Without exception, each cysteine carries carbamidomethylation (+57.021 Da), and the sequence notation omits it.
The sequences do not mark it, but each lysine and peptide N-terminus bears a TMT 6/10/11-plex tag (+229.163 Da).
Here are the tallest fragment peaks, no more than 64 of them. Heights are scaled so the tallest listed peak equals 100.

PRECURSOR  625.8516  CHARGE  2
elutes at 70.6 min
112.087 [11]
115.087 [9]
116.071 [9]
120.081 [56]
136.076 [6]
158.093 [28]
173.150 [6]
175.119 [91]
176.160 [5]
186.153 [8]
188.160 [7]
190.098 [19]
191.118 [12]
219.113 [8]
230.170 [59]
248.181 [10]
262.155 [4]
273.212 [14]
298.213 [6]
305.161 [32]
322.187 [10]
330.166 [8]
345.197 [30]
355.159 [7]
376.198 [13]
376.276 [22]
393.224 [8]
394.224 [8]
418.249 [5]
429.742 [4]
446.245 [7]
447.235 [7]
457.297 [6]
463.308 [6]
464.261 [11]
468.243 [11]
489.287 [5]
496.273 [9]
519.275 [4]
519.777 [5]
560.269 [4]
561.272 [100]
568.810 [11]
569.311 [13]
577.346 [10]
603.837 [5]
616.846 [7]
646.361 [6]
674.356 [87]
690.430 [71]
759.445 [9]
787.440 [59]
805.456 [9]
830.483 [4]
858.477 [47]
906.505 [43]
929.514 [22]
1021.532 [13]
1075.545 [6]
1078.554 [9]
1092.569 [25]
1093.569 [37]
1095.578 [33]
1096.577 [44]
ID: DTDLLAAFR, confident, 99%
Modifications: only the fixed ones; Calculated mass: 1249.6869 Da; Intensity explained: 70%; Bonds covered: 8 of 8; From protein: Ribulose bisphosphate carboxylase large chain (cbbL, Q31NB3); Residues: 30-38; Species: Synechococcus elongatus; Precursor neutral mass: 1249.689 Da; Residues the ladder does not order: none
Annotation: 112.09 immonium R-17 | 120.08 immonium F | 158.09 y1-17 | 175.12 y1 | 191.12 int AF-28 | 219.11 int AF | 230.17 intact tag | 298.21 int LLA | 305.16 y2-17 | 322.19 y2 | 330.17 int TDL | 345.20 b1 | 376.20 y3-17 | 393.22 y3 | 394.22 y7-18(2+) | 418.25 a2 | 446.25 b2 | 447.24 y4-17 | 464.26 y4 | 561.27 b3 | 577.35 y5 | 616.85 p-18(2+) | 646.36 a4 | 674.36 b4 | 690.43 y6 | 759.45 a5 | 787.44 b5 | 805.46 y7 | 830.48 a6 | 858.48 b6 | 906.51 y8 | 929.51 b7

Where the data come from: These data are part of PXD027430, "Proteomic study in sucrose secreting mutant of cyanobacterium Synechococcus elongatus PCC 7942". The sample under study is from Synechococcus elongatus PCC 7942 = FACHB-805. Proteomic analysis of a Synechococcus elongatus PCC 7942 strain engineered for inducible sucrose secretion, to see how sucrose export changes the proteome. Samples were TMT-labelled and pooled, so the single run holds several conditions mixed together. Sample details: strain: PCC 7942. Cleaved with trypsin. MS/MS acquired on Q Exactive HF.